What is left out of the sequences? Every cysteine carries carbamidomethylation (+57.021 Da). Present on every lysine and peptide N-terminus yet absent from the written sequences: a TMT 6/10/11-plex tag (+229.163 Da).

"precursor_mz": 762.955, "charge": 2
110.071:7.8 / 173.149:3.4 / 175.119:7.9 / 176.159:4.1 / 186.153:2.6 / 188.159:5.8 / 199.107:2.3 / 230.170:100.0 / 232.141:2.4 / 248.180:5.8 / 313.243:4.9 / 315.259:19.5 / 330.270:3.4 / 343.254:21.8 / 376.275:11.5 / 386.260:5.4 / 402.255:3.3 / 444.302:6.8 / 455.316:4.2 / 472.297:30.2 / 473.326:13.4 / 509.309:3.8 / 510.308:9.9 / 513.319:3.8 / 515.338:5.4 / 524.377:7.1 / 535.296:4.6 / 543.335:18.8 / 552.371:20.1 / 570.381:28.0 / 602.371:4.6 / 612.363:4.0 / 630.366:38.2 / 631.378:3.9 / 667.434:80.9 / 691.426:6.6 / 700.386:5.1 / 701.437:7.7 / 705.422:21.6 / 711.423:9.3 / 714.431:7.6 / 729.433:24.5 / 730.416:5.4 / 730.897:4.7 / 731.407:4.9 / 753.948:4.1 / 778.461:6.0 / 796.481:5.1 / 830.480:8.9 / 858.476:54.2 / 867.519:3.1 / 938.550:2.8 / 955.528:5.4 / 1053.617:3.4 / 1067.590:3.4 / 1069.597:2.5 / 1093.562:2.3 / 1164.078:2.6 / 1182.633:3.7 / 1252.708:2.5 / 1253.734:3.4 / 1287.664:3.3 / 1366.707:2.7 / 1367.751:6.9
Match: IEASVEPPKP
How sure: 0.99
Chemical formula: C64[13C]8H119N13[15N]2O20 | Calculated monoisotopic mass: 1523.8965 Da | Share of listed intensity explained: 75% | From protein: Opioid growth factor receptor (Ogfr, Q99PG2) | Observed mass: 1523.895 Da | Order taken from the database: none
Fragment assignments:
tag ion	230.170
a(1)	315.259
b(1)	343.254
a(2)	444.302
y(2)-H2O	455.316
b(2)	472.297
y(2)	473.326
a(3)	515.338
b(3)	543.335
y(3)-H2O	552.371
y(3)	570.381
a(4)	602.371
b(4)	630.366
y(4)	667.434
a(5)	701.437
b(9)++	705.422
b(5)-H2O	711.423
b(5)	729.433
parent-H2O++	753.948
y(5)-H2O	778.461
y(5)	796.481
a(6)	830.480
b(6)	858.476
b(7)	955.528
y(8)	1053.617

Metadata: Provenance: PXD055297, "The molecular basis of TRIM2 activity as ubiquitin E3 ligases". The study covers Homo sapiens and Mus musculus. Recorded for this sample: method: TMT isobaric labelling, high pH reversed-phase fractionation, nanoLC-MS/MS DDA; fraction: fraction 10. The digestion used trypsin. Method used for fragmentation: HCD.